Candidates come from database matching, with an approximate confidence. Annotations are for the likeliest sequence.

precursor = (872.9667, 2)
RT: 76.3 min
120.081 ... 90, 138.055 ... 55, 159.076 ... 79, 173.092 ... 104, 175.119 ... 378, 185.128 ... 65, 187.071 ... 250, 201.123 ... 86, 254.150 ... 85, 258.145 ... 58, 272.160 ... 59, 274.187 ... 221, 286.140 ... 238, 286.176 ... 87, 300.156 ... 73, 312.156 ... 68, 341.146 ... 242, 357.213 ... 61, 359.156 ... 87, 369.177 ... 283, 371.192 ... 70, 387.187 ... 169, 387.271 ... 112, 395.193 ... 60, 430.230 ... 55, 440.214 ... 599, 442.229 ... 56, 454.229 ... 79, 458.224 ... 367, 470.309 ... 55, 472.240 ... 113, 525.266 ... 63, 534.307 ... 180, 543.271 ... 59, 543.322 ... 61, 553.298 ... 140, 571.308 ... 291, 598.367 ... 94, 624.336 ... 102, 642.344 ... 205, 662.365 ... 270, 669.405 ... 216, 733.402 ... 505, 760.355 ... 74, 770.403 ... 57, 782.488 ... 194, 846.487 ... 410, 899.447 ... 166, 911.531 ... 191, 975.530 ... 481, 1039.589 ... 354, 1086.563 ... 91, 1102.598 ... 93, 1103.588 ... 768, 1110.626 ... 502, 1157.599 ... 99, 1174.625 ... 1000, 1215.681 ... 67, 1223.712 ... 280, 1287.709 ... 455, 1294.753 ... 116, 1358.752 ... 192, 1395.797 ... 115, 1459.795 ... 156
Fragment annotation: [(175.119, "y1 +R"), (274.187, "y2 +V"), (387.271, "y3 +I"), (534.307, "y4 +M(ox)"), (662.365, "y5 +Q"), (733.402, "y6 +A"), (846.487, "y7 +L"), (975.530, "y8 +E"), (1103.588, "y9 +Q"), (1174.625, "y10 +A"), (1287.709, "y11 +L"), (1358.752, "y12 +A"), (1459.795, "y13 +T"), (187.071, "b2 +DA"), (286.140, "b3 +V"), (387.187, "b4 +T"), (458.224, "b5 +A"), (571.308, "b6 +L"), (642.344, "b7 +A"), (770.403, "b8 +Q"), (899.447, "b9 +E"), (470.309, "y4-CH4SO"), (598.367, "y5-CH4SO"), (669.405, "y6-CH4SO"), (782.488, "y7-CH4SO"), (911.531, "y8-CH4SO"), (1039.589, "y9-CH4SO"), (1086.563, "y9-NH3"), (1110.626, "y10-CH4SO"), (1157.599, "y10-NH3"), (1223.712, "y11-CH4SO"), (1294.753, "y12-CH4SO"), (1395.797, "y13-CH4SO"), (369.177, "b4-H2O"), (440.214, "b5-H2O"), (553.298, "b6-H2O"), (624.336, "b7-H2O"), (159.076, "a2"), (258.145, "a3"), (430.230, "a5"), (173.092, "internal TA"), (185.128, "internal AL"), (201.123, "internal VT"), (254.150, "internal AVT-H2O"), (272.160, "internal AVT"), (286.176, "internal TAL"), (357.213, "internal TALA"), (371.192, "internal QEL"), (442.229, "internal LAQE")]
Candidate peptides:
  DAVTALAQELAQM(ox)IVR, 0.99
Chemical formula: C74H129N21O25S
Calculated monoisotopic mass: 1743.9189 Da
Matched intensity: 90%
Bond coverage: 14 of 15
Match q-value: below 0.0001
From protein: Arginine biosynthesis bifunctional protein ArgJ (argJ, Q0K6N4)
Location: 261-276
Stretches of unproven order: D1-A2

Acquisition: The analysed material came from Cupriavidus necator H16. Experimental condition: strain: H16 (DSM 428); genome: GCA_000009285.2; material: whole cells; setting: chemostat steady state; medium: minimal medium, ammonium limitation (fructose carbon source); dilution rate: 0.25 per hour. Enzymatic digestion was performed using trypsin. Which instrument and fragmentation? Q Exactive HF and HCD.